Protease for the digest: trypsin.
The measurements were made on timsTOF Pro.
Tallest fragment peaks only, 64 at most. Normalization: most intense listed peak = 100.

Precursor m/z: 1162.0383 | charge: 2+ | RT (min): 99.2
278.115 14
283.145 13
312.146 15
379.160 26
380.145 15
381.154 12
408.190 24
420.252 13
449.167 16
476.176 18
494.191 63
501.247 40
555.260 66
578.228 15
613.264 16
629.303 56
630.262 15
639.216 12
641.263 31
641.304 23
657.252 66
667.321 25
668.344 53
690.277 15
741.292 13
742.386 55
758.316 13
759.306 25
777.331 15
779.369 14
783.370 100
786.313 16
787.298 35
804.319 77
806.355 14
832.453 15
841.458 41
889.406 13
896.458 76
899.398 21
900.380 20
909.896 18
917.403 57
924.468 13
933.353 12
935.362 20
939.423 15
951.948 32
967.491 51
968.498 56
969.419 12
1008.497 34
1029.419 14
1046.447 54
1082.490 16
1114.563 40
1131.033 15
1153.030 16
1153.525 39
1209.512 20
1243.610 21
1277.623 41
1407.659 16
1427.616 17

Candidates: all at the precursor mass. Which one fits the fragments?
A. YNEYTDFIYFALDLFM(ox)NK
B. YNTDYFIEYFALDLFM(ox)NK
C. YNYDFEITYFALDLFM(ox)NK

It's B: YNTDYFIEYFALDLFM(ox)NK.

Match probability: 99%
Annotation: {"278.115": "b2", "379.160": "b3", "380.145": "internal-TDY", "408.190": "y3", "476.176": "b4-H2O", "494.191": "b4", "555.260": "y4", "657.252": "b5", "668.344": "y5", "783.370": "y6", "786.313": "b6-H2O", "787.298": "b6-NH3", "804.319": "b6", "832.453": "y7-CH4SO", "889.406": "a7", "896.458": "y7", "899.398": "b7-H2O", "900.380": "b7-NH3", "917.403": "b7", "967.491": "y8", "968.498": "y8 isotope", "1029.419": "b8-NH3", "1046.447": "b8", "1114.563": "y9", "1153.030": "precursor-H2O++", "1153.525": "precursor-NH3++", "1209.512": "b9", "1277.623": "y10", "1427.616": "b11"}